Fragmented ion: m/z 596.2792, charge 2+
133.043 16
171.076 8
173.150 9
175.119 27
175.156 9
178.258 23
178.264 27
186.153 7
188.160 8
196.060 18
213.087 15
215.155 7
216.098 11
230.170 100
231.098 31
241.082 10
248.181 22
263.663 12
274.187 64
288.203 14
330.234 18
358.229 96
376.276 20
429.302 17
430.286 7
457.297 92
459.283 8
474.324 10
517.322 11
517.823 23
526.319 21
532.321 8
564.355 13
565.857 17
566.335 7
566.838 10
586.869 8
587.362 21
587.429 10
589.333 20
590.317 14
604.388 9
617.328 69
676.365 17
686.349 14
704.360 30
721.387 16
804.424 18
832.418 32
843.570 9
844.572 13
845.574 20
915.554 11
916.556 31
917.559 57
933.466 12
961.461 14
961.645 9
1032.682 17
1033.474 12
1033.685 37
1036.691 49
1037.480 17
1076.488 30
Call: (tmt)-QVC(cam)SQEDP, 99%
Chemical formula: C45[13C]4H79N12[15N]O19S
Theoretical neutral mass: 1190.5440 Da
Precursor mass error: -0.2 ppm
Bond coverage: 7 of 7
Source protein: Ubiquitin-conjugating enzyme E2 C (Ube2c, A0A3L7HCU2)
Taxon: Cricetulus griseus
Neutral mass: 1190.544 Da
Residues the ladder does not order: none
Annotated peaks: 133.043 immonium C(cam), 213.087 y2-H2O, 230.170 tag ion, 231.098 y2, 330.234 a1, 358.229 b1, 429.302 a2, 457.297 b2, 589.333 a3, 617.328 b3, 676.365 a4, 686.349 b4-H2O, 704.360 b4, 804.424 a5, 832.418 b5, 933.466 a6, 961.461 b6, 1076.488 b7

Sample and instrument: The sample was obtained from Cricetulus griseus. Sample conditions: tmt channels: CHO-K1-IgG cells, CHL-YN-IgG cells, lung tissue (triplicates); fraction: 12. Enzyme used for proteolysis: trypsin. Spectra were acquired by HCD fragmentation; the instrument was Orbitrap Fusion Lumos.